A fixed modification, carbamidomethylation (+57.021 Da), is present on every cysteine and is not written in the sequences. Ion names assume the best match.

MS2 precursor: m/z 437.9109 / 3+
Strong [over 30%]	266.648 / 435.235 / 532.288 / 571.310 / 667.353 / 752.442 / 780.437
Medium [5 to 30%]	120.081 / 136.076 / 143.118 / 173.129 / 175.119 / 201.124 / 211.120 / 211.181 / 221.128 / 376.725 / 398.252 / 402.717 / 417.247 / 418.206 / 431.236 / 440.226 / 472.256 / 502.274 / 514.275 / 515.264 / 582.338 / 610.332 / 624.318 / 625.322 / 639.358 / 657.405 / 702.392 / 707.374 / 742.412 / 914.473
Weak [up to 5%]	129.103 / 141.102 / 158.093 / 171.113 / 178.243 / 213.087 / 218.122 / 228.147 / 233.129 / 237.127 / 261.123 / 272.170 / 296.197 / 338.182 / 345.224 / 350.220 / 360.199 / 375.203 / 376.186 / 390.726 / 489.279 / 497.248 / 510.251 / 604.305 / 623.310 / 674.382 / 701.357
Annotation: {"y1": 175.12, "y2": 338.18, "y3": 435.24, "y3++": 218.12, "y4": 532.29, "y4++": 266.65, "y6": 702.39, "y8": 914.47, "y10++": 571.31, "b2": 171.11, "b4": 398.25, "b6": 610.33, "b7": 667.35, "b8": 780.44, "b8++": 390.73, "y1-NH3": 158.09, "y3-NH3": 418.21, "y4-H2O": 514.28, "y4-NH3": 515.26, "a2": 143.12, "a6": 582.34, "a7": 639.36, "a8": 752.44, "internal PD": 213.09, "internal AR": 228.15, "internal PY-CO": 233.13, "internal PY": 261.12, "internal ARPD": 440.23, "Y immonium": 136.08}
Call: GLARPDGLPPYR - very strong
Elemental formula: C59H94N18O16 | Share of listed intensity explained: 73%
Likely interfering peptide: VHICVPDVQSR (3+, m/z 437.23): b3 350.22, y4 489.28, b4 510.25, y5 604.31, y6 701.36

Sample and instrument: The specimen is from Moorella thermoacetica ATCC 39073. The sample: strain: ATCC 39073. The digestion used trypsin. Fragmentation: HCD; instrument: Orbitrap Fusion Lumos.